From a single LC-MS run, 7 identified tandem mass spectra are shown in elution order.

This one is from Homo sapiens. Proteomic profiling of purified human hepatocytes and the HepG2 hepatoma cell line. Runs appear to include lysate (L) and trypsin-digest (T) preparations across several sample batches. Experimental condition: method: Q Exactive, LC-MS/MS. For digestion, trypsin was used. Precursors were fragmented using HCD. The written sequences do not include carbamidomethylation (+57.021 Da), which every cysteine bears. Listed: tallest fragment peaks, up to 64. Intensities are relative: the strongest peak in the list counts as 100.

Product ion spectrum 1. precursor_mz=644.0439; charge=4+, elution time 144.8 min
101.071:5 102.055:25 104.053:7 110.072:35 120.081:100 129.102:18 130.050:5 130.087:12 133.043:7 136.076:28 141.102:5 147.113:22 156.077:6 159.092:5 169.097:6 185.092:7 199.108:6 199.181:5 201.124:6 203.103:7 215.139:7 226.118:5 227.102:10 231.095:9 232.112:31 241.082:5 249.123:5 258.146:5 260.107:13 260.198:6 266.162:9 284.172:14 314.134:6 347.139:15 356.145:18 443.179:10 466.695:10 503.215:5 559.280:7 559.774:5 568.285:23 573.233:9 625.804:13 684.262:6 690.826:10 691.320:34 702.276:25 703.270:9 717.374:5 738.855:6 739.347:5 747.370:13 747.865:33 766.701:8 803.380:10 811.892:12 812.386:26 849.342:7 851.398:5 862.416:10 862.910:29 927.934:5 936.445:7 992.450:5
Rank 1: CVSPEEFTEIMN(deam)QREQFYHK
Estimated confidence: fairly confident, 90%
Monoisotopic mass: 2572.1363 Da
Error: +4.0 ppm
Matched intensity: 81%
Cleavages seen: 13 of 19
Neutral mass: 2572.146 Da
Residues whose order the peaks leave open: C1-V2, P4-E5, Q13-R14, E15-Y18
Peak identities: 147.113 -> y1, 284.172 -> y2, 851.398 -> y6, 568.285 -> y8++, 625.804 -> y9++, 691.320 -> y10++, 747.865 -> y11++, 812.386 -> y12++, 862.910 -> y13++, 936.445 -> y14++, 260.107 -> b2, 347.139 -> b3, 573.233 -> b5, 702.276 -> b6, 849.342 -> b7, 129.102 -> y1-H2O, 130.087 -> y1-NH3, 266.162 -> y2-H2O, 559.280 -> y8-H2O++, 559.774 -> y8-NH3++, 738.855 -> y11-H2O++, 739.347 -> y11-NH3++, 803.380 -> y12-H2O++, 927.934 -> y14-NH3++, 992.450 -> y15-NH3++, 684.262 -> b6-H2O, 133.043 -> a1, 232.112 -> a2, 185.092 -> int SP, 199.108 -> int PE-CO, 227.102 -> int PE, 249.123 -> int FT, 314.134 -> int SPE, 356.145 -> int PEE, 443.179 -> int SPEE, 503.215 -> int PEEF, 101.071 -> immonium Q, 102.055 -> immonium E, 104.053 -> immonium M, 110.072 -> immonium H, 120.081 -> immonium F, 136.076 -> immonium Y

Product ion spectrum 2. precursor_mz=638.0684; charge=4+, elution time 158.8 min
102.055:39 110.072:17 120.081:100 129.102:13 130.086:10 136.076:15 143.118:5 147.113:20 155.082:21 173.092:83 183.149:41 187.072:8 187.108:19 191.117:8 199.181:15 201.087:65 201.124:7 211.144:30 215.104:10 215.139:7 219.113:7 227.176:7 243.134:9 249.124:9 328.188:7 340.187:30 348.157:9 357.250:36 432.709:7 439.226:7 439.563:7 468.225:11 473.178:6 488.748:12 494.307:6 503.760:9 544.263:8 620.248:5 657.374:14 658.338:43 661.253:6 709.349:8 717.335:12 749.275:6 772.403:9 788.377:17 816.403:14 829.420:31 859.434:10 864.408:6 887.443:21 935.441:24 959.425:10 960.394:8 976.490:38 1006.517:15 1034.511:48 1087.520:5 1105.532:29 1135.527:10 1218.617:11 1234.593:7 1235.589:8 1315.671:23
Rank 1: AEFASCRLEAVPLEFGDYHPLK
Estimated confidence: confident, 99%
Monoisotopic mass: 2548.2420 Da
Error: +1.0 ppm
Matched intensity: 73%
Cleavages seen: 14 of 21
Neutral mass: 2548.244 Da
Residues whose order the peaks leave open: A1-E2, A4-L8, E9-A10, P20-L21
Peak identities: 147.113 -> y1, 357.250 -> y3, 494.307 -> y4, 657.374 -> y5, 772.403 -> y6, 829.420 -> y7, 976.490 -> y8, 488.748 -> y8++, 1105.532 -> y9, 1218.617 -> y10, 1315.671 -> y11, 658.338 -> y11++, 439.226 -> y11+++, 201.087 -> b2, 348.157 -> b3, 935.441 -> b8, 468.225 -> b8++, 1135.527 -> b10, 1234.593 -> b11, 129.102 -> y1-H2O, 130.086 -> y1-NH3, 1087.520 -> y9-H2O, 544.263 -> y9-H2O++, 173.092 -> a2, 183.149 -> int PL-CO, 191.117 -> int FA-CO, 211.144 -> int PL, 215.139 -> int LE-CO, 219.113 -> int FA, 243.134 -> int LE, 340.187 -> int PLE, 473.178 -> int GDYH, 102.055 -> immonium E, 110.072 -> immonium H, 120.081 -> immonium F, 136.076 -> immonium Y, 439.563 -> y11+++ iso1, 1235.589 -> b11 iso1

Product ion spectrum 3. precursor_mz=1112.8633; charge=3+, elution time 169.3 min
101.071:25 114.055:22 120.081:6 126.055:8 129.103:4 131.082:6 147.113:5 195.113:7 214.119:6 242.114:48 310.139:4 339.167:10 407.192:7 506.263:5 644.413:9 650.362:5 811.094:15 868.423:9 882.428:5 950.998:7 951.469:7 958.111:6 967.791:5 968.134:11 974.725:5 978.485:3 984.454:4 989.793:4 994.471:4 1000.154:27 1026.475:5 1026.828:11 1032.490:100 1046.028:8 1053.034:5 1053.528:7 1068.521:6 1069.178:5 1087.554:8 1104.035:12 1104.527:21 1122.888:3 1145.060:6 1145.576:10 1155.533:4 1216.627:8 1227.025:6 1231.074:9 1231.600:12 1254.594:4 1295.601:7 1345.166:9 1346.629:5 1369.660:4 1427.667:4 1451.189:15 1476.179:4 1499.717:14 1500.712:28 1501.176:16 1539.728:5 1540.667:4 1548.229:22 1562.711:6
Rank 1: (ac)-AQPPPDVEGDDCLPAYRHLFCPDLLRDK
Estimated confidence: fairly confident, 90%
Monoisotopic mass: 3335.5703 Da
Error: -0.7 ppm
Matched intensity: 50%
Cleavages seen: 9 of 27
Neutral mass: 3335.568 Da
Residues whose order the peaks leave open: P5-D10, C12-L13, P14-D23, L24-D27
Peak identities: 147.113 -> y1, 644.413 -> y5, 950.998 -> y15++, 1087.554 -> y17++, 1145.060 -> y18++, 1451.189 -> y24++, 1499.717 -> y25++, 1548.229 -> y26++, 1032.490 -> y26+++, 114.055 -> b1, 242.114 -> b2, 339.167 -> b3, 129.103 -> y1-H2O, 1145.576 -> y9-H2O, 1539.728 -> y26-NH3++, 214.119 -> a2, 310.139 -> int PPD, 407.192 -> int PPPD, 506.263 -> int PPPDV, 101.071 -> immonium Q, 120.081 -> immonium F

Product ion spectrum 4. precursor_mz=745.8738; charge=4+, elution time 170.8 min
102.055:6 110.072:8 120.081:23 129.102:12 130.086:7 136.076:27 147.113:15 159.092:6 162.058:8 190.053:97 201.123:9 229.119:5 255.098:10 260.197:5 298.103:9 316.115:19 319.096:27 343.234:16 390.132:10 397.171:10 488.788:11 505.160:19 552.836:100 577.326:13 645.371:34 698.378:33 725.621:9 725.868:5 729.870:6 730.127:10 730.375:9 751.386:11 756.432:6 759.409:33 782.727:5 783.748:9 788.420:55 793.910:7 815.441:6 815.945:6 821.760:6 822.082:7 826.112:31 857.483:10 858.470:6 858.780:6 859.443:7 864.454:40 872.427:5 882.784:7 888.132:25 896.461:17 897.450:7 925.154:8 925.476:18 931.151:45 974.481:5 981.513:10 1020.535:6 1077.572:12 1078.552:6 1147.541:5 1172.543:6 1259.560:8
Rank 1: (ac)-M(ox)EADLSGFNIDAPRWDQRTFLGRVK
Estimated confidence: fairly confident, 90%
Monoisotopic mass: 2979.4661 Da
Error: -0.0 ppm
Matched intensity: 64%
Cleavages seen: 9 of 24
Neutral mass: 2979.466 Da
Residues whose order the peaks leave open: G7-D11, A12-D16, Q17-V24
Peak identities: 147.113 -> y1, 552.836 -> y9++, 577.326 -> y14+++, 759.409 -> y19+++, 788.420 -> y20+++, 826.112 -> y21+++, 864.454 -> y22+++, 888.132 -> y23+++, 931.151 -> y24+++, 190.053 -> b1, 319.096 -> b2, 390.132 -> b3, 505.160 -> b4, 129.102 -> y1-H2O, 130.086 -> y1-NH3, 255.098 -> b2-CH4SO, 162.058 -> a1, 729.870 -> precursor-CH4SO++++, 201.123 -> int LS, 229.119 -> int DL, 298.103 -> int EAD-H2O, 316.115 -> int EAD, 102.055 -> immonium E, 120.081 -> immonium F, 159.092 -> immonium W, 730.127 -> precursor-CH4SO++++ iso1, 730.375 -> precursor-CH4SO++++ iso2

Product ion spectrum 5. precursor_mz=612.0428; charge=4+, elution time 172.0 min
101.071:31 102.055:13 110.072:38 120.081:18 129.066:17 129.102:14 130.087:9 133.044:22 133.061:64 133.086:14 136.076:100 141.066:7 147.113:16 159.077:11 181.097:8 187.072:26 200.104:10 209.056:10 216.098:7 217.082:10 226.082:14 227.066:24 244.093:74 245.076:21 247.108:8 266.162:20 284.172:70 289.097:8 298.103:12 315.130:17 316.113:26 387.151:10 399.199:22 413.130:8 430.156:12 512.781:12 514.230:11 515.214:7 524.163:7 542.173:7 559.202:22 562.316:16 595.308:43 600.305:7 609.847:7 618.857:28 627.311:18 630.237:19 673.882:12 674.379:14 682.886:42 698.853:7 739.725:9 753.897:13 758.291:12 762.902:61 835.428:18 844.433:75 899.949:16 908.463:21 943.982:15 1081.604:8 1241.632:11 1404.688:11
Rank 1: DQADEAQYCQLVRQLLDDHK
Estimated confidence: confident, 99%
Monoisotopic mass: 2444.1390 Da
Error: +1.2 ppm
Matched intensity: 81%
Cleavages seen: 16 of 19
Neutral mass: 2444.142 Da
Residues whose order the peaks leave open: D1-Q2, R13-L15
Peak identities: 147.113 -> y1, 284.172 -> y2, 399.199 -> y3, 200.104 -> y3++, 514.230 -> y4, 627.311 -> y5, 512.781 -> y8++, 562.316 -> y9++, 618.857 -> y10++, 682.886 -> y11++, 762.902 -> y12++, 844.433 -> y13++, 908.463 -> y14++, 943.982 -> y15++, 244.093 -> b2, 315.130 -> b3, 430.156 -> b4, 559.202 -> b5, 630.237 -> b6, 758.291 -> b7, 129.102 -> y1-H2O, 130.087 -> y1-NH3, 266.162 -> y2-H2O, 609.847 -> y10-H2O++, 673.882 -> y11-H2O++, 674.379 -> y11-NH3++, 753.897 -> y12-H2O++, 835.428 -> y13-H2O++, 899.949 -> y14-NH3++, 226.082 -> b2-H2O, 227.066 -> b2-NH3, 298.103 -> b3-NH3, 413.130 -> b4-NH3, 542.173 -> b5-NH3, 216.098 -> a2, 159.077 -> int AD-CO, 187.072 -> int AD, 217.082 -> int DE-CO, 245.076 -> int DE, 289.097 -> int CQ, 316.113 -> int ADE, 387.151 -> int ADEA, 101.071 -> immonium Q, 102.055 -> immonium E, 110.072 -> immonium H, 133.044 -> immonium C(cam), 136.076 -> immonium Y

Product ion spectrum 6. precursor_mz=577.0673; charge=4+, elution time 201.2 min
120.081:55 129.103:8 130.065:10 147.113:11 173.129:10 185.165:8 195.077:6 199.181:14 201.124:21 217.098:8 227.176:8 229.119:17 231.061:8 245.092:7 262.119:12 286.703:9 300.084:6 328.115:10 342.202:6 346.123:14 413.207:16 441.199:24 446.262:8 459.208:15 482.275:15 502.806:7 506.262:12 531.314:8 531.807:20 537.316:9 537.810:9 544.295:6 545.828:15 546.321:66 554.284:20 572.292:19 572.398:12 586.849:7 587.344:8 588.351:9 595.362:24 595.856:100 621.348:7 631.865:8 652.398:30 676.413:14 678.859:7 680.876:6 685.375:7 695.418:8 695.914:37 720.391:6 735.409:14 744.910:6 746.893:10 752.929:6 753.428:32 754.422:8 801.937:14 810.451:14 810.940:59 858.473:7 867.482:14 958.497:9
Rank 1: ETDLLLDDSLVSIFGN(deam)RRLK
Estimated confidence: confident, 99%
Monoisotopic mass: 2304.2325 Da
Error: +3.3 ppm
Matched intensity: 71%
Cleavages seen: 13 of 19
Neutral mass: 2304.240 Da
Residues whose order the peaks leave open: E1-D3, F14-N16, R17-L19
Peak identities: 147.113 -> y1, 572.398 -> y4, 286.703 -> y4++, 446.262 -> y7++, 502.806 -> y8++, 546.321 -> y9++, 595.856 -> y10++, 652.398 -> y11++, 695.914 -> y12++, 753.428 -> y13++, 810.940 -> y14++, 867.482 -> y15++, 346.123 -> b3, 459.208 -> b4, 572.292 -> b5, 685.375 -> b6, 720.391 -> b19+++, 129.103 -> y1-H2O, 537.316 -> y9-H2O++, 537.810 -> y9-NH3++, 586.849 -> y10-H2O++, 587.344 -> y10-NH3++, 744.910 -> y13-NH3++, 801.937 -> y14-H2O++, 858.473 -> y15-H2O++, 328.115 -> b3-H2O, 441.199 -> b4-H2O, 554.284 -> b5-H2O, 544.295 -> a5, 173.129 -> int SL-CO, 199.181 -> int LL-CO, 201.124 -> int SL, 227.176 -> int LL, 229.119 -> int DL, 231.061 -> int DD, 342.202 -> int DLL, 120.081 -> immonium F

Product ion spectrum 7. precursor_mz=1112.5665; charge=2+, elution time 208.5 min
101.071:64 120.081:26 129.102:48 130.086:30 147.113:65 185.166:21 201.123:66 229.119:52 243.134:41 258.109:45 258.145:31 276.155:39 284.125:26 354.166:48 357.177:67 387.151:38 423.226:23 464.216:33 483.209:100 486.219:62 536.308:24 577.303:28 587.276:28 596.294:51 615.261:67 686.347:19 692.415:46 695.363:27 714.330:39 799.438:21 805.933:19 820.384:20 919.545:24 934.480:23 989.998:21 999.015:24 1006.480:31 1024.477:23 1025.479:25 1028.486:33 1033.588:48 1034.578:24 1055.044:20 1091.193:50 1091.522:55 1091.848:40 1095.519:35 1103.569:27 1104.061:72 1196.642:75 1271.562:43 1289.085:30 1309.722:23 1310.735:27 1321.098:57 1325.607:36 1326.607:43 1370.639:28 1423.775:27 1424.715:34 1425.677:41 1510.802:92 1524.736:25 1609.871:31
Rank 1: DLQEEVSNLYNNIRLFEK
Estimated confidence: confident, 99%
Monoisotopic mass: 2223.1172 Da
Error: +0.6 ppm
Matched intensity: 55%
Cleavages seen: 16 of 17
Neutral mass: 2223.118 Da
Residues whose order the peaks leave open: N12-I13
Peak identities: 147.113 -> y1, 276.155 -> y2, 423.226 -> y3, 536.308 -> y4, 692.415 -> y5, 919.545 -> y7, 1033.588 -> y8, 1196.642 -> y9, 1309.722 -> y10, 1423.775 -> y11, 1510.802 -> y12, 1609.871 -> y13, 934.480 -> y15++, 1055.044 -> y17++, 229.119 -> b2, 357.177 -> b3, 486.219 -> b4, 615.261 -> b5, 714.330 -> b6, 1028.486 -> b9, 129.102 -> y1-H2O, 130.086 -> y1-NH3, 258.145 -> y2-H2O, 989.998 -> y16-NH3++, 201.123 -> a2, 1103.569 -> precursor-H2O++, 1104.061 -> precursor-NH3++, 258.109 -> int QE, 387.151 -> int QEE, 101.071 -> immonium Q, 120.081 -> immonium F, 1310.735 -> y10 iso1